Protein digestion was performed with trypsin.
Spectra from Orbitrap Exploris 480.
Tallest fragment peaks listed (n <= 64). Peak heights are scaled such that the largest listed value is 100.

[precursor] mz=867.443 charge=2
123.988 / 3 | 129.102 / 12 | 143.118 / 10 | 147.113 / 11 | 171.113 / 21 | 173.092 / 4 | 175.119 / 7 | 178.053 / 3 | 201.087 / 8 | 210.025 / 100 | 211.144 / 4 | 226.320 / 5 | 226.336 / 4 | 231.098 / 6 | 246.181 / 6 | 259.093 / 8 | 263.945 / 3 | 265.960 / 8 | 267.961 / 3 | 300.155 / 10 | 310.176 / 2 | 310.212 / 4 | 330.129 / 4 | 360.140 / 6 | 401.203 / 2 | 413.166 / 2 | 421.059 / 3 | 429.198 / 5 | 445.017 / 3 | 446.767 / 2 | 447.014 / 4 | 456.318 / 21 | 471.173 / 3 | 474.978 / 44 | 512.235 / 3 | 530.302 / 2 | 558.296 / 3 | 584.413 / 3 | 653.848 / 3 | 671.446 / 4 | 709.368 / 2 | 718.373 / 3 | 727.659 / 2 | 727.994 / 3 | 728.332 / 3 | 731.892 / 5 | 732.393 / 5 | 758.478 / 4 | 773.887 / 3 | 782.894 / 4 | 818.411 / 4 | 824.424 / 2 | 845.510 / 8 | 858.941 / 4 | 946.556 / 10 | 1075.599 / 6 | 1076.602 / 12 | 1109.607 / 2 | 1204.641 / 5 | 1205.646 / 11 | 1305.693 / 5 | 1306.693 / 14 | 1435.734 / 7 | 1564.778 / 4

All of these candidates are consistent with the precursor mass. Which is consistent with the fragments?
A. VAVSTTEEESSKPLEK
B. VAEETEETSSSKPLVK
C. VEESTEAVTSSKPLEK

The peptide is VAEETEETSSSKPLVK (B). b and y ions that find a matching peak: 2 for A, 14 for B and 2 for C.

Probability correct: 99%
Peak annotations: 129.102 is y1-H2O, 143.118 is a2, 147.113 is y1, 171.113 is b2, 246.181 is y2, 300.155 is b3, 310.212 is PLV internal, 330.129 is AEE internal, 360.140 is EET internal, 401.203 is a4, 429.198 is b4, 456.318 is y4, 512.235 is b5-H2O, 584.413 is y5, 671.446 is y6, 758.478 is y7, 845.510 is y8, 946.556 is y9, 1075.599 is y10, 1204.641 is y11, 1305.693 is y12